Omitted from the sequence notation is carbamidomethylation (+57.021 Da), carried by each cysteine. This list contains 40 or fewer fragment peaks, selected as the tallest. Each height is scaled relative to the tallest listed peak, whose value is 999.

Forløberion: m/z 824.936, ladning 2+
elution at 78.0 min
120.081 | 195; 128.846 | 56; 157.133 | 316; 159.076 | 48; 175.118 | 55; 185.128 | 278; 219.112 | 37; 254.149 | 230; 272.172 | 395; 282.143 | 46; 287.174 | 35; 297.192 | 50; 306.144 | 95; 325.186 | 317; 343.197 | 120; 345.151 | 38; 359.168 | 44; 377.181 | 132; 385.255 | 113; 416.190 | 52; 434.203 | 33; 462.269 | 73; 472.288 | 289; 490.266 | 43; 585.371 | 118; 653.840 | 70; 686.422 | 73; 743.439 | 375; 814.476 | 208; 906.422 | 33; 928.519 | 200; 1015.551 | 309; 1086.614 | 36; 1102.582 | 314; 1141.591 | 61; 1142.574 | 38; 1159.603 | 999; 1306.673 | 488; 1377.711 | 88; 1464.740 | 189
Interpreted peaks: 120.081 = imm. F | 157.133 = a2 | 159.076 = internal SA | 175.118 = y1 | 185.128 = b2 | 219.112 = internal AF | 254.149 = b3-H2O | 272.172 = y2 | 306.144 = internal SAF | 325.186 = b4-H2O | 343.197 = b4 | 385.255 = y3 | 462.269 = a5 | 472.288 = y4 | 490.266 = b5 | 585.371 = y5 | 653.840 = y13 2+ | 686.422 = y6 | 743.439 = y7 | 814.476 = y8 | 906.422 = b10 | 928.519 = y9 | 1015.551 = y10 | 1102.582 = y11 | 1141.591 = y12-H2O | 1142.574 = y12-NH3 | 1159.603 = y12 | 1306.673 = y13 | 1464.740 = y15
Call: ALSAFGSSNAGTISLPR
Confidence: 50%
Alternatives: AISAFGSSNAGTISLPR, 50%
Mass alone cannot separate the I and L versions.
Precursor neutral mass: 1647.857 Da

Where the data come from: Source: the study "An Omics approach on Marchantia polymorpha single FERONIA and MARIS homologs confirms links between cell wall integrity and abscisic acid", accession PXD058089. In terms of species, the sample is from Marchantia polymorpha. Experimental condition: run type: fraction series; material: thallus with rhizoids; pooled conditions: Tak-1, Tak-2, Mpfer-1, Mpmri-1; extract: strong cation exchange fractionation; fraction: SCX fraction 8. Digest: trypsin. Mass spectrometer Q Exactive Plus, fragmentation HCD.